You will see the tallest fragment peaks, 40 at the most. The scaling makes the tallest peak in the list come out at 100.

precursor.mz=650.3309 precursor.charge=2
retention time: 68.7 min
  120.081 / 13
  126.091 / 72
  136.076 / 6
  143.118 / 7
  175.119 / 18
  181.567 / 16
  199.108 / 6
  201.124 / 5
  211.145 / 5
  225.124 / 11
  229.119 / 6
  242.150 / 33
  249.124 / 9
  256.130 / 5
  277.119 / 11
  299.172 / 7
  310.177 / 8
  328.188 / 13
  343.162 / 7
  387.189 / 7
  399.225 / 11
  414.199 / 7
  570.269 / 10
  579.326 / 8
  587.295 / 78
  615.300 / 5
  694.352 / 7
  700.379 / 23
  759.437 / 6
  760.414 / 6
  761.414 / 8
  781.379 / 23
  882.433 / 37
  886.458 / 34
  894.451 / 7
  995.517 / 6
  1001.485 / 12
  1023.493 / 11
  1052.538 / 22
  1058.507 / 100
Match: AK[+42.0106]GDWLPWER, confident
PTMs: acetylation on K2; Elemental formula: C61H86N16O16; Theoretical neutral mass: 1298.6408 Da; Mass error: +5.0 ppm; Matched intensity: 62%; Backbone bonds with an ion: 6 of 9; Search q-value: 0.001; From protein: ER membrane protein complex subunit 4 (EMC4, P53073); Position in protein: 168-177; Species: Saccharomyces cerevisiae
Annotation:
175.119: y1
587.295: y4
700.379: y5
886.458: y6
1001.485: y7
1058.507: y8
242.150: b2
299.172: b3
414.199: b4
570.269: y4-NH3
225.124: b2-NH3
211.145: internal LP
343.162: internal K[+42.0106]GD
126.091: K(ac)-NH3 immonium
143.118: K(ac) immonium

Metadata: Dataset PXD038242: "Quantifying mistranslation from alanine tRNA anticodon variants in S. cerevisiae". organism=Saccharomyces cerevisiae. Recorded for this sample: material: cells; medium: medium lacking leucine and uracil. Proteins were cut into peptides with trypsin. Acquisition details: instrument Orbitrap Eclipse, fragmentation HCD.